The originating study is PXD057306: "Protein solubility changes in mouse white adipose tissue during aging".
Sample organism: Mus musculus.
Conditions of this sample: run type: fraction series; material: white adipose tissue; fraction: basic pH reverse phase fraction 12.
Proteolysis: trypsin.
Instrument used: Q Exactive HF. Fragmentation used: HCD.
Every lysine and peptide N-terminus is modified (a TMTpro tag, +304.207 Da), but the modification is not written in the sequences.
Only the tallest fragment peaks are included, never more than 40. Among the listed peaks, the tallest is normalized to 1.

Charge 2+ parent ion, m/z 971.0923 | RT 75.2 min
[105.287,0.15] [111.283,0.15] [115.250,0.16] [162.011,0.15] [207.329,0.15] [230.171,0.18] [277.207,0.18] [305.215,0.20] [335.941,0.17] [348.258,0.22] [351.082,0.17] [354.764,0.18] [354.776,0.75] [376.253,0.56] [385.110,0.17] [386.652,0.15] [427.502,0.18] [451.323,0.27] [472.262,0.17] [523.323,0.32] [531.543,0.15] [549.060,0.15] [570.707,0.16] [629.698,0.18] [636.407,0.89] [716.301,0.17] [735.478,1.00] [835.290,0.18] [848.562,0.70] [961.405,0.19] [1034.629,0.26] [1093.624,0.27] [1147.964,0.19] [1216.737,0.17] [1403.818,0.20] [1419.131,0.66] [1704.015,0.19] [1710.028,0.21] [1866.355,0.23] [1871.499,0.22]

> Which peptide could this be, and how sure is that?
1) AFLVIADSLQQK (confidence 0.99)

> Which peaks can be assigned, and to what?
tag ion at 305.215, a1 at 348.258, b1 at 376.253, y1 at 451.323, b2 at 523.323, b3 at 636.407, b4 at 735.478, b5 at 848.562, b7 at 1034.629, y7 at 1093.624, b9-H2O at 1216.737

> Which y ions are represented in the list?
y1 and y7.

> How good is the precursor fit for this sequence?
The error is +5.6 ppm relative to the theoretical m/z of 971.0869.